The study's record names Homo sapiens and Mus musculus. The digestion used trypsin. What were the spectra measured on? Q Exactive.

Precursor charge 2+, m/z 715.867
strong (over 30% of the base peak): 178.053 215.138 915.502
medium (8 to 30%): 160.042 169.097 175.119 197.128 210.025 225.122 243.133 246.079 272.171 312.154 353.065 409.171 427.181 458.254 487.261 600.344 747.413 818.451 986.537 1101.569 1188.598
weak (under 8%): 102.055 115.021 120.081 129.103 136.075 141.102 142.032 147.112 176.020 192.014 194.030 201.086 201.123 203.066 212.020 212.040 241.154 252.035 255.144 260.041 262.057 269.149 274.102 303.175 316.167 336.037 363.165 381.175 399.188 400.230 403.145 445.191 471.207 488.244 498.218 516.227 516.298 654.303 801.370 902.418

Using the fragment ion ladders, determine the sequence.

Precursor m/z 715.867, charge 2+, neutral mass 1429.719 Da.

y series read C-terminus first; origin at water plus a proton (19.018):
y1 175.119: +156.101 = R
y2 272.171: +97.052 = P
y3 400.230: +128.059 = Q
y4 487.261: +87.031 = S
y5 600.344: +113.083 = L/I
y6 747.413: +147.069 = F
y7 818.451: +71.038 = A
y8 915.502: +97.051 = P
y9 986.537: +71.035 = A
y10 1101.569: +115.032 = D
y11 1188.598: +87.029 = S
Gap from the last y ion to MH+: 242.13 = perhaps E + L/I, or K + N (order unknown)

b ladder, read from the N-terminal end, beginning with a proton (1.007):
b2 243.133: +242.126 = perhaps E + L/I, or K + N (order unknown)
b4 445.191: +202.058 = perhaps A + M, or D + S (order unknown)
b5 516.227: +71.036 = A

So far the sequence reads <242.126>SDAPAFLSQPR, with masses in place of the unread parts. Any L could be I.

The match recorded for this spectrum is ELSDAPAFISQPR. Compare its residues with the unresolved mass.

EL accounts for the 242.126 gap (calc. 242.127).
Calculated mass 1429.720 Da; observed 1429.719 Da.

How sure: 99%
Ion assignments: {"a1": 102.055, "Imm-F": 120.081, "internal-AP-CO": 141.102, "internal-AP": 169.097, "y1": 175.119, "internal-LS": 201.123, "internal-SD": 203.066, "a2": 215.138, "b2-H2O": 225.122, "b2": 243.133, "y2-NH3": 255.144, "y2": 272.171, "internal-SDA": 274.102, "b3-H2O": 312.154, "internal-PAF": 316.167, "y3": 400.230, "b4-H2O": 427.181, "b4": 445.191, "y8²⁺": 458.254, "y4": 487.261, "b5-H2O": 498.218, "b5": 516.227, "y5": 600.344, "y6": 747.413, "y7": 818.451, "y8": 915.502, "y9": 986.537, "y10": 1101.569, "y11": 1188.598}